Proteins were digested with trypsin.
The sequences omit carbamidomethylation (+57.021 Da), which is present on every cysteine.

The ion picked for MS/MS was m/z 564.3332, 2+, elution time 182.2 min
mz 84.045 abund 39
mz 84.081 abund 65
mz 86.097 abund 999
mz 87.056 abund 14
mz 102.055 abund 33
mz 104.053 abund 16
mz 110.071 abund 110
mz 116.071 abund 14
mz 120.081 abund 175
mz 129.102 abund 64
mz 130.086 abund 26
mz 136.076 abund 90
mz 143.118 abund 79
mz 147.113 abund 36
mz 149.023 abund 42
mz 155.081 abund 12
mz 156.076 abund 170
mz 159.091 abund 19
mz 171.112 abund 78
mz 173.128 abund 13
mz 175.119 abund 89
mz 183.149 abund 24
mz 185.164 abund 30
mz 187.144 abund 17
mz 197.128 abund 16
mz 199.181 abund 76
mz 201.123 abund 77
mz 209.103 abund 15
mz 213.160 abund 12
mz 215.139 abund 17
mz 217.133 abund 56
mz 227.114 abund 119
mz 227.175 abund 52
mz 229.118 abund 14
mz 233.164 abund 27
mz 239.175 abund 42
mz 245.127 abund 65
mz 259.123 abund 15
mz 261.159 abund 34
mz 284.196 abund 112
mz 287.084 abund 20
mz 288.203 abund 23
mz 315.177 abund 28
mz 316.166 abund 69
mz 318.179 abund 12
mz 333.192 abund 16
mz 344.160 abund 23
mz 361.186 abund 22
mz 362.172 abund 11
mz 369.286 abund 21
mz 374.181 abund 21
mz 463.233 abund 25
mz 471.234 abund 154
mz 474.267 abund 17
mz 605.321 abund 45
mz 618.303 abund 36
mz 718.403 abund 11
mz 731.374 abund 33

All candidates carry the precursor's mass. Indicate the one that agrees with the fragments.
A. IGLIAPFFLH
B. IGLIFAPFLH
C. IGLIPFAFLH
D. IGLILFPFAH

IGLILFPFAH, listed as D. How many b and y ions does each candidate match? 4 for A, 4 for B, 4 for C and 7 for D.

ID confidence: 99%
Fragment ions:
mz,ion
156.076,y1
227.114,y2
374.181,y3
471.234,y4
618.303,y5
171.112,b2
284.196,b3
209.103,y2-18
143.118,a2
199.181,LI-28 internal
217.133,FP-28 internal
227.175,LI internal
233.164,LF-28 internal
245.127,FP internal
261.159,LF internal
316.166,PFA internal
463.233,FPFA internal
86.097,imm L/I
110.071,imm H
120.081,imm F